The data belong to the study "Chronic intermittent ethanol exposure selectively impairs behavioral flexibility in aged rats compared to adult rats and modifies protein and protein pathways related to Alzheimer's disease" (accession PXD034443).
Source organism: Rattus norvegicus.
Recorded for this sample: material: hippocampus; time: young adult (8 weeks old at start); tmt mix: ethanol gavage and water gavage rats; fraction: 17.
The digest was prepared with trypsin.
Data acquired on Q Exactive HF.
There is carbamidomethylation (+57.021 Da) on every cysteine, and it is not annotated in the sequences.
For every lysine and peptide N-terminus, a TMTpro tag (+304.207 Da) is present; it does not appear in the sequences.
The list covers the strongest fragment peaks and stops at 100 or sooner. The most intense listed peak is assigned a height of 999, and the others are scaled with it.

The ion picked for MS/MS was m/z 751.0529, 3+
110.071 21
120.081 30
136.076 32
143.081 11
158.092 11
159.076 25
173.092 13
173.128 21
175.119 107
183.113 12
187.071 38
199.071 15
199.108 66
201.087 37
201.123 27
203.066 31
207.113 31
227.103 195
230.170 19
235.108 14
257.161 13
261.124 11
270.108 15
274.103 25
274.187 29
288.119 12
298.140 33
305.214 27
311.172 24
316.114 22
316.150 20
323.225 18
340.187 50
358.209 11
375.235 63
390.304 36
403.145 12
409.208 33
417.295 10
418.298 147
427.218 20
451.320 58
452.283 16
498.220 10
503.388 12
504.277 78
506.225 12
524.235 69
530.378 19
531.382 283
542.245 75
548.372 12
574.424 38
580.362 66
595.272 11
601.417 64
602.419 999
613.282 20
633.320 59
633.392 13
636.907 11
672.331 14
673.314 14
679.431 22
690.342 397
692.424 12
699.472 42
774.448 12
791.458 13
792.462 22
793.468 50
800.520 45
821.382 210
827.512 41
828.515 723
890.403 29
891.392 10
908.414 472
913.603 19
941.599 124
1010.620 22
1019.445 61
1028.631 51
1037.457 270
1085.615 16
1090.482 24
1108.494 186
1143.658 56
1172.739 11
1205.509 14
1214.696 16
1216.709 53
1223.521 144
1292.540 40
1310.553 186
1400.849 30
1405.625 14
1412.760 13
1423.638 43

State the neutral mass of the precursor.
It is 2250.137 Da, since (m/z − 1.00728) × 3 gives that value.

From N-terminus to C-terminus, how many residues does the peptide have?
It has 18 residues.

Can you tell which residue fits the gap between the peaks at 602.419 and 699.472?
The gap equals 97.053 and corresponds to proline (P), which has a residue mass of 97.053.

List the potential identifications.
{"LLAPELSDAESMGEETVR": 0.99}

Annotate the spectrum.
158.092 → y1-NH3
159.076 → internal-DA-CO
173.092 → internal-AE-CO
173.128 → internal-LS-CO
175.119 → y1
183.113 → internal-LS-H2O
187.071 → internal-DA
199.108 → internal-PE-CO
201.087 → internal-AE
201.123 → internal-LS
203.066 → internal-SD
227.103 → internal-PE
257.161 → y2-NH3
270.108 → internal-AES-H2O
274.103 → internal-SDA
274.187 → y2
288.119 → internal-AES
298.140 → internal-APE
305.214 → cleaved tag
316.114 → internal-DAE
316.150 → internal-LSD
340.187 → internal-PEL
358.209 → y3-NH3
375.235 → y3
390.304 → a1
403.145 → internal-SDAE
418.298 → b1
427.218 → internal-PELS
503.388 → a2
504.277 → y4
531.382 → b2
542.245 → internal-PELSD
574.424 → a3
602.419 → b3
613.282 → internal-PELSDA
633.320 → y5
672.331 → y6-H2O
673.314 → y6-NH3
690.342 → y6
699.472 → b4
800.520 → a5
821.382 → y7
828.515 → b5
890.403 → y8-H2O
891.392 → y8-NH3
908.414 → y8
913.603 → a6
941.599 → b6
1010.620 → b7-H2O
1019.445 → y9-H2O
1028.631 → b7
1037.457 → y9
1090.482 → y10-H2O
1108.494 → y10
1143.658 → b8
1205.509 → y11-H2O
1214.696 → b9
1223.521 → y11
1292.540 → y12-H2O
1310.553 → y12
1405.625 → y13-H2O
1412.760 → b11-H2O
1423.638 → y13

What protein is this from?
PIH1 domain-containing protein 1 (Pih1d1, Q4V7F5), residues 6 to 23.